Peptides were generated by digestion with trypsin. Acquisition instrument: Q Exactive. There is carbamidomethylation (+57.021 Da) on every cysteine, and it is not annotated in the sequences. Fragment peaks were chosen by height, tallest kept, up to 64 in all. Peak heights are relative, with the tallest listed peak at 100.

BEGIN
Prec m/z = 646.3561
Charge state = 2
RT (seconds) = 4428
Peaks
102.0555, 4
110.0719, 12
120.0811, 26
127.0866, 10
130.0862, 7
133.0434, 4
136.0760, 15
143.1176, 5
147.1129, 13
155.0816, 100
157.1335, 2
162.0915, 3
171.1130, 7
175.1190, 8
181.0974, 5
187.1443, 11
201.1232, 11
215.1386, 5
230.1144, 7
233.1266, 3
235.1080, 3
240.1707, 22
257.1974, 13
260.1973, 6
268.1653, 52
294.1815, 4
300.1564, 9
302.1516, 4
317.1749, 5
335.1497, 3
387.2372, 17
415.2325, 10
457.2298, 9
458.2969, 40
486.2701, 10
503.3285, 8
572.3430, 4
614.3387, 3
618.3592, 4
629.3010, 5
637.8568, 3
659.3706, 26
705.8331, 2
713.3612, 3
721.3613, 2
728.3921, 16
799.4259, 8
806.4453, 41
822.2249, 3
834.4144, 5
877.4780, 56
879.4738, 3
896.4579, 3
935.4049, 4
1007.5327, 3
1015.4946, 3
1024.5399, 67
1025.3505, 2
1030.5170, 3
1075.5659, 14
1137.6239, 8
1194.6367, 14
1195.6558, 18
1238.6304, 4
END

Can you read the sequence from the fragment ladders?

Neutral precursor mass: 1290.698 Da, from m/z 646.3561 at charge 2+.

y ladder, starting at 19.018 for water plus a proton, read from the C-terminus:
y1 147.1129: +128.0951 = K
y2 260.1973: +113.0844 = L/I
y4 458.2969: +198.0996 = a gap consistent with P + T
y5 572.3430: +114.0461 = N
y6 659.3706: +87.0276 = S
y7 806.4453: +147.0747 = F
y8 877.4780: +71.0327 = A
y9 1024.5399: +147.0619 = F
y10 1137.6239: +113.0840 = L/I
Taking the last y ion from MH+ leaves 154.08 = a gap consistent with G + P

Here is the b series, read from the N-terminus and starting from a proton (1.007):
b2 155.0816: +154.0743 = a gap consistent with G + P
b3 268.1653: +113.0837 = L/I
b4 415.2325: +147.0672 = F
b5 486.2701: +71.0376 = A
b? 834.4144: +348.1443 = residues left unassigned

Together the steps give [gap 154.0743]LFAFSN[gap 198.0996]LK, with each open stretch written as its mass. Each L may be isoleucine.

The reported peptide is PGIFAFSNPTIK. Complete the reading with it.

The gap of 154.0743 is PG, calculated 154.074.
The gap of 198.0996 is PT, calculated 198.100.
The whole peptide comes to 1290.697 Da, against 1290.698 measured.

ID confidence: 0.99
Peak assignments: [(120.08, "immonium F"), (127.09, "a2"), (130.09, "y1-NH3"), (143.12, "internal-GI-CO"), (147.11, "y1"), (155.08, "b2"), (171.11, "internal-GI"), (187.14, "internal-TI-CO"), (215.14, "internal-TI"), (235.11, "internal-FS"), (240.17, "a3"), (260.20, "y2"), (268.17, "b3"), (387.24, "a4"), (415.23, "b4"), (458.30, "y4"), (486.27, "b5"), (572.34, "y5"), (659.37, "y6"), (806.45, "y7"), (834.41, "b8"), (877.48, "y8"), (1015.49, "b10-NH3"), (1024.54, "y9"), (1137.62, "y10")]